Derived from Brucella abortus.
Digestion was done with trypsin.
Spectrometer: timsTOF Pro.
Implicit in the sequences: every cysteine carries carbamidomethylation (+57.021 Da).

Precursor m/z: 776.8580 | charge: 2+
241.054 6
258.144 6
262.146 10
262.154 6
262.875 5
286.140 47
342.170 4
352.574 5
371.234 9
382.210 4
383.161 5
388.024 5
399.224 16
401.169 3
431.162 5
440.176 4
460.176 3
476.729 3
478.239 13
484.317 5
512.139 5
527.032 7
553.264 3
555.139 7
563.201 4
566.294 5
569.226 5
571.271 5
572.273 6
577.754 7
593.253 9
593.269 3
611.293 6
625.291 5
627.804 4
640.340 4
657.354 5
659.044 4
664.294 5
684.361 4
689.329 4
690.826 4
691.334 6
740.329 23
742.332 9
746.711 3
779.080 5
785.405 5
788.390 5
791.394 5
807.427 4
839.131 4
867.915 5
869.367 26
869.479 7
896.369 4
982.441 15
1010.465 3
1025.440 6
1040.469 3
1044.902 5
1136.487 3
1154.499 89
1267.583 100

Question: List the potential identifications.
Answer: GDIIN(deam)GIEFDESSR, 0.95

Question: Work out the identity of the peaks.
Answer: 258.144: a3, 262.154: y2, 286.140: b3, 399.224: b4, 553.264: b6-H2O, 571.271: b6, 577.754: y10++, 593.253: y5, 625.291: y11-H2O++, 684.361: b7, 690.826: y12++, 691.334: y12++ isotope, 740.329: y6, 869.367: y7, 982.441: y8, 1136.487: y10-H2O, 1154.499: y10, 1267.583: y11

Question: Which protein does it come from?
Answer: Phospho-2-dehydro-3-deoxyheptonate aldolase (dhs, Q57DB6), residues 134 to 147.

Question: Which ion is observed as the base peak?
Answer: m/z 1267.583 is labelled y11, which refers to the last 11 residues (INGIEFDESSR), charge 1+.

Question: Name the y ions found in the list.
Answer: y2, y5, y6, y7, y8, y10, y11 and y12.

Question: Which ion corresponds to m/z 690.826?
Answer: The signal at m/z 690.826 is annotated y12++: the last 12 residues (IINGIEFDESSR), charge 2+.